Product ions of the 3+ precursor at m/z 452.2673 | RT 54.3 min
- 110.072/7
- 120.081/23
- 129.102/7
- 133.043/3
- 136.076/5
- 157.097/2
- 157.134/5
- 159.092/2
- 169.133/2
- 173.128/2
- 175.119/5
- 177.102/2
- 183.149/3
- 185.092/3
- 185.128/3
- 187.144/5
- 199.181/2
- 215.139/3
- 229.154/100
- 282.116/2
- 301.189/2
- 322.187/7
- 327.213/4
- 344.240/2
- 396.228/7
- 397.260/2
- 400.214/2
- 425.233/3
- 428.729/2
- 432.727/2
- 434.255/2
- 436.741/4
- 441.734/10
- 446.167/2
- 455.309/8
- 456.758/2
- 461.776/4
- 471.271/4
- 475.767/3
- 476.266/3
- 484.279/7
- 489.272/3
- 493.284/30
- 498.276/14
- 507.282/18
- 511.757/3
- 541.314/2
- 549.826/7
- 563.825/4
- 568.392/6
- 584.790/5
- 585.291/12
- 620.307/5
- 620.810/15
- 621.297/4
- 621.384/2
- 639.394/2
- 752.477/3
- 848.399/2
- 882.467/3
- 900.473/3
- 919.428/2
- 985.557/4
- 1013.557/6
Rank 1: RGLKPSC(cam)TIIPL
Posterior probability: 99%
Formula: C60H107N17O16S; Precursor mass error: -0.1 ppm; Intensity explained: 47%; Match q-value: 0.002; Precursor neutral mass: 1353.780 Da; Specificity: one end was not made by the enzyme
Fragment matches: 229.154 is y2 +PL, 327.213 is b3 +RGL, 455.309 is b4 +K, 639.394 is b6 +PS, 400.214 is b7^2 +C(cam), 900.473 is b8 +T, 1013.557 is b9 +I, 507.282 is b9^2, 563.825 is b10^2 +I, 621.384 is b6-H2O, 882.467 is b8-H2O, 441.734 is b8-H2O^2, 498.276 is b9-H2O^2, 985.557 is a9, 157.097 is internal PS-CO, 185.092 is internal PS, 187.144 is internal TI-CO, 215.139 is internal TI, 446.167 is internal PSC(cam)T, 133.043 is immonium C(cam)

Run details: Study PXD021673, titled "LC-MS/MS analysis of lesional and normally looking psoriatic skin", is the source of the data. Organism: Homo sapiens. Sample conditions: material: healthy skin; clinical group: healthy volunteer. The protease here was trypsin. Spectra were acquired by HCD fragmentation; the instrument was Q Exactive.